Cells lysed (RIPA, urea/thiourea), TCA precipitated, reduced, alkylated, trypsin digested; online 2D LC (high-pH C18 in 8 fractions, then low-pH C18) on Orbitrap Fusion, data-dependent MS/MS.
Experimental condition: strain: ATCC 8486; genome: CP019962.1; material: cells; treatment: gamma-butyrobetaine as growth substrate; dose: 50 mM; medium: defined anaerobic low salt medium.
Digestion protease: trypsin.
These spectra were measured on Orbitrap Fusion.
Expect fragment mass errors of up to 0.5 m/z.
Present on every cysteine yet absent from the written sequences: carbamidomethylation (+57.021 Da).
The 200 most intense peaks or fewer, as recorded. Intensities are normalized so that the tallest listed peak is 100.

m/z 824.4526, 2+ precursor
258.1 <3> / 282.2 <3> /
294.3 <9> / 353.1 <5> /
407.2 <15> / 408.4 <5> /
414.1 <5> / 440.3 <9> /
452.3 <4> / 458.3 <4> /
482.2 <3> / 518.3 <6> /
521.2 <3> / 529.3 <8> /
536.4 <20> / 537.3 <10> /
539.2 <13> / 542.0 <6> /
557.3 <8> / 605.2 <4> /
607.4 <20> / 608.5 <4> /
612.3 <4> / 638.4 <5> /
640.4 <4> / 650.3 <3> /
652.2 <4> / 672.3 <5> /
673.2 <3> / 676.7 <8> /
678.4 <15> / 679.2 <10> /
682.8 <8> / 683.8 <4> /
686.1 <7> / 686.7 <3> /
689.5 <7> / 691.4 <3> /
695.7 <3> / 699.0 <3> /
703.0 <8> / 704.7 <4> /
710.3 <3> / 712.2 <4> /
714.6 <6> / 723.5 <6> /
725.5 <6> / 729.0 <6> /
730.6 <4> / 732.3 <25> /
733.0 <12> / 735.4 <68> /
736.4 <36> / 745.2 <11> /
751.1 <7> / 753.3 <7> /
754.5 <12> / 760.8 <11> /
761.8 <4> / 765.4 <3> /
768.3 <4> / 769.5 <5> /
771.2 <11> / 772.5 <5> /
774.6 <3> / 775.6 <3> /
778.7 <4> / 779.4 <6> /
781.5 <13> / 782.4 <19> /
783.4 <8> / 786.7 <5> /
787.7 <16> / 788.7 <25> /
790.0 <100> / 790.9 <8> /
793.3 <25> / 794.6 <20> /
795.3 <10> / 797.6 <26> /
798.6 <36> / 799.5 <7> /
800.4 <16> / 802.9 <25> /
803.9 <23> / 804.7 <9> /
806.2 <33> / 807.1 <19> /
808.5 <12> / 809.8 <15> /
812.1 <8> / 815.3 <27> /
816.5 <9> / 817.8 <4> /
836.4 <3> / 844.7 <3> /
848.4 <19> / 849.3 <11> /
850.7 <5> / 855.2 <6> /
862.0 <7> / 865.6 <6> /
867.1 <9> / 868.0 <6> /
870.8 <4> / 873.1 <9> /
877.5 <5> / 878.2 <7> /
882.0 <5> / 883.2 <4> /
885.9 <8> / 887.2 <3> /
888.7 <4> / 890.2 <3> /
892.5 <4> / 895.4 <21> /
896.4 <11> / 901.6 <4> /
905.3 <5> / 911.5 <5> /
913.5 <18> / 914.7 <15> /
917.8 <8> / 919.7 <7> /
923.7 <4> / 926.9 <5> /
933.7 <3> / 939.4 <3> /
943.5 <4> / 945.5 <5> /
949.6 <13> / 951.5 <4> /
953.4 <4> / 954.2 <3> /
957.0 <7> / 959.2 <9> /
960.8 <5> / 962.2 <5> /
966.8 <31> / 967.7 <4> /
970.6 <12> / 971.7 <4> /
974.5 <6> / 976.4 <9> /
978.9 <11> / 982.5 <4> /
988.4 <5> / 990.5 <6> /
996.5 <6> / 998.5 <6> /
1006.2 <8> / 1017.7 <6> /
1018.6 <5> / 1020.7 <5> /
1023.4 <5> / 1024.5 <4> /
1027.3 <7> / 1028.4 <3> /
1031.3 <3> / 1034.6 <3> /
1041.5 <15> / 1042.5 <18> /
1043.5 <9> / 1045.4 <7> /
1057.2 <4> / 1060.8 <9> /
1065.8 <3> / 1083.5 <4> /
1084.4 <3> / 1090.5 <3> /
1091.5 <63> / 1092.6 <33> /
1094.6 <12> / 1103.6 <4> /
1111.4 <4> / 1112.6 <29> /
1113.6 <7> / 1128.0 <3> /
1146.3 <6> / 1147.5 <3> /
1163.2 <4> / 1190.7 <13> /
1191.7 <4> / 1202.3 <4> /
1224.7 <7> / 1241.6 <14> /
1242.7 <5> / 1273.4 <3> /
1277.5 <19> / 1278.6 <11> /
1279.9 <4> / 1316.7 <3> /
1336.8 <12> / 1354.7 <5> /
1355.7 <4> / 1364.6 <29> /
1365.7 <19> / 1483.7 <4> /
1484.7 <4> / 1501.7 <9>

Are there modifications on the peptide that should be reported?
Negative.

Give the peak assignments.
y7: 735.4
y10: 1091.5
y7 isotope: 736.4
y10 isotope: 1092.6
y13: 1364.6
b12: 1112.6
parent-H2O++: 815.3
y14++: 732.3
b9-H2O: 895.4
y4: 536.4
y5: 607.4
y13 isotope: 1365.7
y8: 848.4
b8-H2O: 782.4
y12: 1277.5
b9: 913.5
b8: 800.4
b11: 1041.5
y3: 407.2
y6: 678.4
b13: 1241.6
y11: 1190.7
b6-H2O: 539.2
b12-H2O: 1094.6
b10: 970.6
y12 isotope: 1278.6
y8 isotope: 849.3
y2: 294.3
b5-H2O: 440.3
y9: 976.4
b15: 1501.7
y13++: 682.8
a6: 529.3
b6: 557.3
b12 isotope: 1113.6
y4-H2O: 518.3
b7: 672.3
b4-H2O: 353.1
b13 isotope: 1242.7
b14: 1354.7
y3 isotope: 408.4
y5 isotope: 608.5
y11 isotope: 1191.7
b15-NH3: 1484.7
b10-NH3: 953.4
b5: 458.3
b14 isotope: 1355.7
b10 isotope: 971.7
b7 isotope: 673.2

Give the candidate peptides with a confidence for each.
{"LAVSSVDQLGAAELFK": "high"}

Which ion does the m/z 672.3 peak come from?
The peak at m/z 672.3 is b7: the first 7 residues (LAVSSVD), charge 1+.

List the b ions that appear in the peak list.
b5, b6, b7, b8, b9, b10, b11, b12, b13, b14 and b15.

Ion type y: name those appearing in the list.
y2, y3, y4, y5, y6, y7, y8, y9, y10, y11, y12, y13 and y14.